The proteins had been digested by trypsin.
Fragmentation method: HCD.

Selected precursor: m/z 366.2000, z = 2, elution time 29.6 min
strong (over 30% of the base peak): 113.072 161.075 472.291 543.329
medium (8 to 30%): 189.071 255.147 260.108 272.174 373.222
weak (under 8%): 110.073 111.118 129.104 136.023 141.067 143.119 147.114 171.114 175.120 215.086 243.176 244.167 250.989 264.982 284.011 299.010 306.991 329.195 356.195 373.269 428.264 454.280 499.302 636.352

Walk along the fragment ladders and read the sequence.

Converting the precursor at m/z 366.2000 (2+) to neutral mass gives 730.385 Da.

We read the y series from the C-terminus, starting from water plus a proton (19.018):
y1 175.120: +156.102 = R
y2 272.174: +97.054 = P
y3 373.222: +101.048 = T
y4 472.291: +99.069 = V
y5 543.329: +71.038 = A
Difference between MH+ and the last y ion: 188.06 = a gap consistent with G + M, or S + T

Reading the b ions from the N-terminus, with a proton (1.007) as the start:
b2 189.071: +188.064 = a gap consistent with G + M, or S + T
b3 260.108: +71.037 = A

Combined: {188.064}AVTPR. These steps give only the mass of each gap.

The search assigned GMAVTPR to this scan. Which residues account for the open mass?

The gap of 188.064 is GM, calculated 188.062.
Total: 730.380 Da calculated, 730.385 Da from the precursor.

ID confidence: 0.99
Identified fragments:
| m/z | ion |
|---|---|
| 175.120 | y1 |
| 272.174 | y2 |
| 373.222 | y3 |
| 472.291 | y4 |
| 543.329 | y5 |
| 189.071 | b2 |
| 260.108 | b3 |
| 255.147 | y2-NH3 |
| 356.195 | y3-NH3 |
| 454.280 | y4-H2O |
| 161.075 | a2 |
| 143.119 | int AV-CO |
| 171.114 | int AV |